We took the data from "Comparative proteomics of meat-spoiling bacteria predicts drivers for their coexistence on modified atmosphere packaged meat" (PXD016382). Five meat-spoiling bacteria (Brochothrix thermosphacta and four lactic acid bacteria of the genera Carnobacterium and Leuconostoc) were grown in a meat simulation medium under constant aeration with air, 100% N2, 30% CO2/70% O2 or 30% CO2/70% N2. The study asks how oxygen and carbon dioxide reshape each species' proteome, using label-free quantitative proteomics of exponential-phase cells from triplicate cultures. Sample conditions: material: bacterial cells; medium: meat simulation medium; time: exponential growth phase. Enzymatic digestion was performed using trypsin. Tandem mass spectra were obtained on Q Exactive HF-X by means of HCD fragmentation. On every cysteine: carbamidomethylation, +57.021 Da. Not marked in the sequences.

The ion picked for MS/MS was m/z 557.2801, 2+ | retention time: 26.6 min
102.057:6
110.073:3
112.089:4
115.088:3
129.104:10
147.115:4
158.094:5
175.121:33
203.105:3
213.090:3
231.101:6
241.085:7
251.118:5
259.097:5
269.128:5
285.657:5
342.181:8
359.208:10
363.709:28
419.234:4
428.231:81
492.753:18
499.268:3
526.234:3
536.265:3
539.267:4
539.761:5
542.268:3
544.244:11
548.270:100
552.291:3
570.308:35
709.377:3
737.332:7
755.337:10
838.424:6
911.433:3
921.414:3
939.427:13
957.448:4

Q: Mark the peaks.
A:
102.06,a1
112.09,imm(R-NH3)
158.09,y1-NH3
175.12,y1
231.10,a2
241.09,b2-H2O
259.10,b2
285.66,y5²⁺
342.18,y3-NH3
359.21,y3
363.71,y6²⁺
428.23,y7²⁺
492.75,y8²⁺
526.23,b4-H2O
544.24,b4
548.27,parent-H2O²⁺
552.29,y5-H2O
570.31,y5
709.38,y6-NH3
737.33,b6-H2O
755.34,b6
838.42,y7-NH3
911.43,a8
921.41,b8-H2O
939.43,b8

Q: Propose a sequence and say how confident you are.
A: EEERPNPSR, probability 90%

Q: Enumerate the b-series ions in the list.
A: b2, b4, b6 and b8.

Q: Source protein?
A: DNA mismatch repair protein MutL (mutL, A0AAW8R8T0, Carnobacterium divergens), residues 131 to 139.